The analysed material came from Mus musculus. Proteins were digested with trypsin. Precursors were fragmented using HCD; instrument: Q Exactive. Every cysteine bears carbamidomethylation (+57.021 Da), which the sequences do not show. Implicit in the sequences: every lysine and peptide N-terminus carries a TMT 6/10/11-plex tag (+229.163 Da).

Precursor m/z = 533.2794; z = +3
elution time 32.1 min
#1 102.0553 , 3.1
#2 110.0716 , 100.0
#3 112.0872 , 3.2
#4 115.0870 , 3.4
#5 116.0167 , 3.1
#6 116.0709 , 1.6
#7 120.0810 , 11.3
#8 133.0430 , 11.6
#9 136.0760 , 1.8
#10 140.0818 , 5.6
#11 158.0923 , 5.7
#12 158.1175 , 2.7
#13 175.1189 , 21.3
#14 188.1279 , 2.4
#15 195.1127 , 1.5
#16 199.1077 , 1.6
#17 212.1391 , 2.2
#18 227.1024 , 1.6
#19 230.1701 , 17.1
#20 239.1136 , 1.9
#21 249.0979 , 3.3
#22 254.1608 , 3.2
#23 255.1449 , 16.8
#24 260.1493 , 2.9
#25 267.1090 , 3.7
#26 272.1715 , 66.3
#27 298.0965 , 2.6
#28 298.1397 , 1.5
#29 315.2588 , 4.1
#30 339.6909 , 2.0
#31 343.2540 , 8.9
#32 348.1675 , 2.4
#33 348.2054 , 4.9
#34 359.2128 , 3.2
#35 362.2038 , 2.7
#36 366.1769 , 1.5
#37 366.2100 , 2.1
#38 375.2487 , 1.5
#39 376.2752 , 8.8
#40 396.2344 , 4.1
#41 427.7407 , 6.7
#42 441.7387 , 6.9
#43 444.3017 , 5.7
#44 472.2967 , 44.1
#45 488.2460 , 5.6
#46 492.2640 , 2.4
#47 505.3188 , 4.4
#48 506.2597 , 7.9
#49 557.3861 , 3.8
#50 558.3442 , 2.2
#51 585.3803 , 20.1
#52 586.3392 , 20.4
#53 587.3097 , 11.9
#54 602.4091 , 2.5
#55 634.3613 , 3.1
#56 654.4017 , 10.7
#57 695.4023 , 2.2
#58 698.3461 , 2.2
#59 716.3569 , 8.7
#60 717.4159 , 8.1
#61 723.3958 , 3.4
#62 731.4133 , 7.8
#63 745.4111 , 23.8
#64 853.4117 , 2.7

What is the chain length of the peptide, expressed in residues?
Length: 11 residues.

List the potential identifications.
LEICHEVSEPR (almost certain)

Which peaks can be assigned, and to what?
110.0716 (imm. H); 272.1715 (y2); 472.2967 (b2); 745.4111 (b4); 175.1189 (y1); 585.3803 (b3); 230.1701 (tag ion); 255.1449 (y2-NH3); 587.3097 (y5); 133.0430 (imm. C(cam)); 343.2540 (b1); 716.3569 (y6); 717.4159 (a4); 506.2597 (b6++); 441.7387 (b5++); 444.3017 (a2); 158.0923 (y1-NH3); 488.2460 (y4); 315.2588 (a1); 557.3861 (a3); 267.1090 (int(HE)); 249.0979 (int(HE-H2O)); 254.1608 (y2-H2O); 112.0872 (imm. R-NH3); 102.0553 (imm. E); 853.4117 (y7); 298.0965 (int(CH)); 348.1675 (int(HEV-H2O)); 698.3461 (y6-H2O); 239.1136 (int(HE-CO)); 227.1024 (int(EP)); 199.1077 (int(EP-CO)); 366.1769 (int(HEV))